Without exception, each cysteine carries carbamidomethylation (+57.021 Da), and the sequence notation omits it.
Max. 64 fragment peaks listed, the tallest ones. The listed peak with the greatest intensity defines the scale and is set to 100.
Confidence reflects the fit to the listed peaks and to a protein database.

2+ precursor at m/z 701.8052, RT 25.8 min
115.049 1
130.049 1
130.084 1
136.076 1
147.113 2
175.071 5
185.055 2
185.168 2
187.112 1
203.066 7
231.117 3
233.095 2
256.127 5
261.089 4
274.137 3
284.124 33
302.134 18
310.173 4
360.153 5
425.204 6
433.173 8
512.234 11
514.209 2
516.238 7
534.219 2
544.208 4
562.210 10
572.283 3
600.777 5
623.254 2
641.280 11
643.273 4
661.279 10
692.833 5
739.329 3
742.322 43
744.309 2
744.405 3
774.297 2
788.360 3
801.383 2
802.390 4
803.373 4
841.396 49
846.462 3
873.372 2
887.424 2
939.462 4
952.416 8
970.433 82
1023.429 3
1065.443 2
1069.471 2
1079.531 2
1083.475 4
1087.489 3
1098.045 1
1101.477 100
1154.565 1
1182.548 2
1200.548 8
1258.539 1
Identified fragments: 130.084 (y1-NH3), 136.076 (immonium Y), 147.113 (y1), 175.071 (a2), 185.055 (b2-H2O), 203.066 (b2), 231.117 (int VM), 233.095 (int ME-CO), 261.089 (int ME), 274.137 (a3), 284.124 (b3-H2O), 302.134 (b3), 310.173 (y2), 425.204 (y3), 433.173 (b4), 512.234 (y4), 534.219 (a5), 544.208 (b5-H2O), 562.210 (b5), 600.777 (y10^2), 641.280 (y5), 643.273 (b6-H2O), 661.279 (b6), 742.322 (y6), 744.309 (b7-H2O), 841.396 (y7), 873.372 (b8-H2O), 952.416 (y8-H2O), 970.433 (y8), 1083.475 (y9-H2O), 1101.477 (y9), 1182.548 (y10-H2O), 1200.548 (y10)
Likeliest peptide: DSVMEVTESDYK (confidence 99%)
PTMs: none
Formula: C58H91N13O25S
Monoisotopic mass: 1401.5970 Da
Precursor error: -0.8 ppm
Explained intensity: 85%
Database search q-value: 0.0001
Organism: Actinidia chinensis
Precursor neutral mass: 1401.596 Da
Order not shown by the fragments: D1-S2

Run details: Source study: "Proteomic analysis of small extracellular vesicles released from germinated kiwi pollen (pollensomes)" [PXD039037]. Species sampled: Actinidia chinensis. Sample conditions: material: extracellular vesicles from pollen; treatment: germinated pollen; medium: germination medium (10% sucrose, boric acid, calcium nitrate). Digestion: trypsin. For these measurements the instrument was TripleTOF 6600.